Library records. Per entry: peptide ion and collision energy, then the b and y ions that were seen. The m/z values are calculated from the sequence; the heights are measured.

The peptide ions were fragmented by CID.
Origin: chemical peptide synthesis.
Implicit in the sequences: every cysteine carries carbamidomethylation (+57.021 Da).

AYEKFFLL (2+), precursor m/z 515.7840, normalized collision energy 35
<peaks>
899.4662; 100 = b7
796.4603; 98 = y6
450.2367; 34 = b7 2+
235.1077; 33 = b2
786.3821; 31 = b6
667.4178; 24 = y5
245.1860; 13 = y2
480.2655; 11 = y7 2+
492.2453; 10 = b4
364.1503; 9 = b3
639.3137; 6 = b5
392.2544; 5 = y3
539.3228; 4 = y4
393.6947; 2 = b6 2+
959.5237; 1 = y7
</peaks>

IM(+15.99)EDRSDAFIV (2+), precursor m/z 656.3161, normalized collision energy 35
<peaks>
597.7766; 100 = b10 2+
541.2346; 36 = b9 2+
1081.4619; 33 = b9
934.3935; 7 = b8
231.1703; 3 = y2
599.7740; 3 = y10 2+
378.2387; 2 = y3
1051.5055; 2 = y9
261.1267; 1 = b2
467.7004; 1 = b8 2+
505.1963; 1 = b4
863.3564; 1 = b7
1194.5459; 1 = b10
</peaks>

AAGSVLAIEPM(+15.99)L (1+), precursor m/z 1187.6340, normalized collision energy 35
<peaks>
812.4512; 100 = b9
1056.5394; 50 = b11
683.4086; 27 = b8
376.1901; 18 = y3
505.2327; 16 = y4
570.3246; 12 = b7
802.4379; 12 = y7
689.3538; 9 = y6
618.3167; 8 = y5
909.5040; 6 = b10
1045.5598; 5 = y10
499.2875; 4 = b6
901.5063; 2 = y8
</peaks>

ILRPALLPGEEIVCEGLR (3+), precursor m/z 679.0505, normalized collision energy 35
<peaks>
781.4421; 100 = b14 2+
629.8085; 76 = y11 2+
701.4268; 67 = b13 2+
846.4502; 55 = y7
634.2977; 49 = y5
474.2671; 42 = y4
777.5345; 42 = b7
931.6088; 36 = b9
651.8926; 34 = b12 2+
733.3661; 27 = y6
874.5873; 27 = b8
595.3506; 15 = b11 2+
345.2245; 12 = y3
778.4111; 12 = y14 2+
530.8293; 8 = b10 2+
664.4504; 6 = b6
288.2030; 5 = y2
389.2709; 5 = b7 2+
975.4928; 5 = y8
1189.6940; 4 = b11
1258.6096; 4 = y11
437.7973; 3 = b8 2+
826.9374; 3 = y15 2+
367.1867; 2 = y6 2+
383.2765; 2 = b3
423.7287; 2 = y7 2+
488.2500; 2 = y8 2+
551.3664; 2 = b5
686.3505; 2 = y12 2+
1060.6514; 2 = b10
466.3080; 1 = b9 2+
581.2820; 1 = y10 2+
742.8925; 1 = y13 2+
961.5300; 1 = y17 2+
1104.5354; 1 = y9
1161.5569; 1 = y10
1302.7780; 1 = b12
</peaks>

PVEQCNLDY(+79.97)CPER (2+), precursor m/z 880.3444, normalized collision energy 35
<peaks>
804.2746; 100 = y5
919.3016; 79 = y6
561.2449; 49 = y4
1146.4286; 47 = y8
956.4142; 43 = b8
1032.3856; 39 = y7
1306.4592; 23 = y9
401.2143; 21 = y3
831.8181; 21 = y12 2+
728.3032; 17 = b6
841.3873; 17 = b7
1359.4745; 16 = b10
1199.4438; 15 = b9
717.7625; 14 = y10 2+
454.2296; 13 = b4
782.2838; 13 = y11 2+
614.2603; 12 = b5
653.7332; 9 = y9 2+
1585.5698; 7 = b12
326.1711; 6 = b3
573.7179; 5 = y8 2+
1563.5604; 4 = y11
</peaks>

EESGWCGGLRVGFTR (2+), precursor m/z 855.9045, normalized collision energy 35
<peaks>
726.8619; 100 = y13 2+
791.3832; 48 = y14 2+
579.3250; 15 = y5
718.3248; 15 = b13 2+
480.2565; 10 = y4
1132.4840; 7 = b10
1536.6899; 7 = b14
683.3459; 6 = y12 2+
654.8351; 5 = y11 2+
1435.6423; 5 = b13
561.7955; 4 = y10 2+
806.2774; 4 = b7
481.7802; 3 = y9 2+
1231.5525; 3 = b11
423.2350; 2 = y3
589.2253; 2 = b5
735.4260; 2 = y6
749.2559; 2 = b6
962.5530; 2 = y9
1288.5739; 2 = b12
259.0925; 1 = b2
276.1666; 1 = y2
453.2694; 1 = y8 2+
768.8486; 1 = b14 2+
</peaks>

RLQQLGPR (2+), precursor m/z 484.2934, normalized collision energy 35
<peaks>
696.4152; 100 = b6
639.3937; 87 = b5
811.4785; 70 = y7
698.3944; 42 = y6
526.3096; 41 = b4
329.1932; 26 = y3
793.4679; 25 = b7
175.1190; 23 = y1
398.2510; 22 = b3
442.2773; 19 = y4
349.7008; 14 = y6 2+
570.3358; 14 = y5
272.1717; 12 = y2
270.1924; 8 = b2
397.2376; 4 = b7 2+
348.7112; 3 = b6 2+
221.6423; 2 = y4 2+
406.2429; 2 = y7 2+
</peaks>

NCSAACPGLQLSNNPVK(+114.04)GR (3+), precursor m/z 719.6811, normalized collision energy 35
<peaks>
941.9813; 100 = y17 2+
862.9467; 91 = y15 2+
898.4854; 79 = y7
747.4128; 76 = y13 2+
827.4281; 63 = y14 2+
698.8864; 43 = y12 2+
670.3995; 35 = y5
818.2920; 25 = b8
275.0808; 21 = b2
664.2178; 19 = b6
931.3760; 19 = b9
613.8336; 16 = y10 2+
963.4515; 16 = b17 2+
474.2783; 12 = y3
985.5174; 12 = y8
504.1871; 9 = b5
549.8044; 9 = y9 2+
573.3467; 9 = y4
784.4424; 9 = y6
1172.5187; 9 = b11
449.7463; 8 = y7 2+
232.1404; 7 = y2
362.1129; 7 = b3
433.1500; 7 = b4
493.2623; 7 = y8 2+
991.9622; 7 = b18 2+
1021.9966; 7 = y18 2+
335.7034; 6 = y5 2+
1098.6014; 5 = y9
761.2705; 4 = b7
392.7249; 3 = y6 2+
1059.4346; 3 = b10
1226.6600; 3 = y10
287.1770; 2 = y4 2+
1493.8184; 1 = y13
</peaks>

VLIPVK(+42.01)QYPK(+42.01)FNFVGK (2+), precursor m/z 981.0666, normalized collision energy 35
<peaks>
818.4483; 100 = y13 2+
874.9904; 15 = y14 2+
1141.6040; 9 = y9
1635.8893; 6 = y13
1269.6626; 5 = y10
820.5291; 3 = b7
1439.7682; 3 = y11
564.3140; 2 = y5
692.4705; 2 = b6
711.3824; 2 = y6
720.3877; 2 = y11 2+
1757.9989; 2 = b14
1250.7507; 1 = b10
1397.8191; 1 = b11
</peaks>